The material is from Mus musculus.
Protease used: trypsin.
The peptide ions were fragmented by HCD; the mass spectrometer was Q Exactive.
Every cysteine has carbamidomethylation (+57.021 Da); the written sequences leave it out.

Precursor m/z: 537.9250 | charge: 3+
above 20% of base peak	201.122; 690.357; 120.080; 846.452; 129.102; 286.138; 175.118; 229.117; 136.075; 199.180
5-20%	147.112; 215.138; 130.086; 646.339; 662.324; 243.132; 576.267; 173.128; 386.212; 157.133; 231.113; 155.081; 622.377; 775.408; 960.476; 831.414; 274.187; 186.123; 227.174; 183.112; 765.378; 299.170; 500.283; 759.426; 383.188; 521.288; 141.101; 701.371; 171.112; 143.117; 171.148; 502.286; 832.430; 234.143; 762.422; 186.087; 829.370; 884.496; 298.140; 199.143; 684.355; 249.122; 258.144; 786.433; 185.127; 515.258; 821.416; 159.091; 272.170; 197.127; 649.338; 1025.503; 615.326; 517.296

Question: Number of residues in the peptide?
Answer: It has 14 residues.

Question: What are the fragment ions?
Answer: 147.112 y1; 234.143 y2; 521.288 y5; 684.355 y6; 821.416 y7; 576.267 y10²⁺; 662.324 b6; 129.102 y1-H2O; 130.086 y1-NH3; 249.122 a2; 120.080 imm(F); 136.075 imm(Y)

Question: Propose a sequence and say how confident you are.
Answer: EFALSNEHYSLSSK
Estimated confidence: 0.99

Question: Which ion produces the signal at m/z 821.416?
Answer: m/z: 821.416 | Ion: y7 | Description: the last 7 residues (HYSLSSK), charge 1+

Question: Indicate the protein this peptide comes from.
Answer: Leucine zipper protein 1 (Luzp1, Q8R4U7), residues 407 to 420 (not unique: other genes encoding it, 1).

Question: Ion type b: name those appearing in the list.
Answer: b6.

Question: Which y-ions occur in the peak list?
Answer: y1, y2, y5, y6, y7 and y10.